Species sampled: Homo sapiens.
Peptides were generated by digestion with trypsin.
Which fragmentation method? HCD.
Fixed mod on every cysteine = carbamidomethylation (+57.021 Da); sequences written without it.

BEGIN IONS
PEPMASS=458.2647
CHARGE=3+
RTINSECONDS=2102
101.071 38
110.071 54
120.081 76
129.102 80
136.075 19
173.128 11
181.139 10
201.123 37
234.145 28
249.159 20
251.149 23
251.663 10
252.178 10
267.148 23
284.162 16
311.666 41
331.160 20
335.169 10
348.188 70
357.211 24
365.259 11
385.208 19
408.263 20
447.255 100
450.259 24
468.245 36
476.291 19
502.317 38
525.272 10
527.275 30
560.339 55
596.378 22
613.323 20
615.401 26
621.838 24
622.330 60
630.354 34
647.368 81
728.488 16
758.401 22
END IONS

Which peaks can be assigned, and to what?
101.071 imm(Q), 129.102 y1-H2O, 234.145 y2, 331.160 y3-NH3, 348.188 y3, 357.211 b3, 447.255 y4, 560.339 y5, 621.838 y11-NH3++, 630.354 y11++, 647.368 y6, 758.401 y7-NH3

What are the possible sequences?
LKDLQQSLVNSK - 99%

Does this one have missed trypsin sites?
Yes; the enzyme missed 1, after K2.

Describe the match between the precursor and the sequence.
Using the theoretical m/z of 458.2647, one obtains an error of +0.1 ppm.

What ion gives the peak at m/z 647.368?
The m/z 647.368 peak is y6, meaning the last 6 residues (SLVNSK), charge 1+.